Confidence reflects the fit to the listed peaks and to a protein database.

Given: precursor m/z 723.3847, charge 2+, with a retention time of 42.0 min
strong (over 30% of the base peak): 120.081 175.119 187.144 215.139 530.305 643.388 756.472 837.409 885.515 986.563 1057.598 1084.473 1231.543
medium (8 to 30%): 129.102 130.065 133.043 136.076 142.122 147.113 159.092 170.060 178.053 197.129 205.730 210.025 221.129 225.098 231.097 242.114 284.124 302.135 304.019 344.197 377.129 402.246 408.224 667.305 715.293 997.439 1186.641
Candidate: ASTEATELLQNIR
Est. probability: 99%
Alternatives: nothing close
PTMs: none | Formula: C60H104N18O23 | Theoretical neutral mass: 1444.7522 Da | Intensity explained: 36% | Protein: Citron Rho-interacting kinase (CIT, O14578) | Position in protein: 651-663 | Organism: Homo sapiens
Fragment annotation: y1 (175.119), y3 (402.246), y4 (530.305), y5 (643.388), y6 (756.472), y7 (885.515), y8 (986.563), y9 (1057.598), y10 (1186.641), b3-H2O (242.114), int TEA-H2O (284.124), int TEA (302.135)

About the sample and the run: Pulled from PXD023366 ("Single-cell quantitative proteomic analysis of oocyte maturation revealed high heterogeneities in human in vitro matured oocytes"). Source organism: Homo sapiens. Conditions of this sample: material: oocyte (single cell); time: germinal vesicle stage; treatment: none (immature). Proteins were cut into peptides with trypsin. The mass spectrometer used was Q Exactive HF, with HCD as the fragmentation method.